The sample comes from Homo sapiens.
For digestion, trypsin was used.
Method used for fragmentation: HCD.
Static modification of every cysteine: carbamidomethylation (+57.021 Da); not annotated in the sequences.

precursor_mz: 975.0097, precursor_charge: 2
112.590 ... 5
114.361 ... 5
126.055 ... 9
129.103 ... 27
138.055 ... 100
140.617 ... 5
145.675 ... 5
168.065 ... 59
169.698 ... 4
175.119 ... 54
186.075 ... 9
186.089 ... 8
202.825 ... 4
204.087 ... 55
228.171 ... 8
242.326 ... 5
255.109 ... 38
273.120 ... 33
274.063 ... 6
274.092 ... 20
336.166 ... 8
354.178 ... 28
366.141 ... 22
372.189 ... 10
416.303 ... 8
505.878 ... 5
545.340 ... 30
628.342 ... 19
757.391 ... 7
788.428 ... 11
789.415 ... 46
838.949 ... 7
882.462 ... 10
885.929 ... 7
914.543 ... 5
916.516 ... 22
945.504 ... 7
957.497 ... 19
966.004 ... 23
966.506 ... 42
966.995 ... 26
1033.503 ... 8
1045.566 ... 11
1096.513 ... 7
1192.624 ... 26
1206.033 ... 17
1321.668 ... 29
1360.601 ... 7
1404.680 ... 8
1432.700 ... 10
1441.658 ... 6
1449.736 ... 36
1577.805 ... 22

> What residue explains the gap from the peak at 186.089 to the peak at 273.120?
Gap 87.031: serine (S), residue mass 87.032.

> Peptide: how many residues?
16 residues long.

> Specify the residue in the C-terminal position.
R, arginine.

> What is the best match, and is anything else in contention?
* ANSVKQEFEKQDELKR: very strong

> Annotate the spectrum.
y1 +R at 175.119; y3 +LK at 416.303; y4 +E at 545.340; y6 +QD at 788.428; y7 +K at 916.516; y8 +E at 1045.566; y9 +F at 1192.624; y10 +E at 1321.668; y11 +Q at 1449.736; y12 +K at 1577.805; y12++ at 789.415; y13++ +V at 838.949; y14++ +S at 882.462; b2 +AN at 186.089; b3 +S at 273.120; b4 +V at 372.189; b6 +KQ at 628.342; b7 +E at 757.391; b9 +FE at 1033.503; b12 +KQD at 1404.680; y11-NH3 at 1432.700; b3-H2O at 255.109; b4-H2O at 354.178; p-H2O++ at 966.004; p-NH3++ at 966.506; internal VK at 228.171

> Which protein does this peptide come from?
Cullin-associated NEDD8-dissociated protein 1 (CAND1, Q86VP6), residues 1159 to 1174.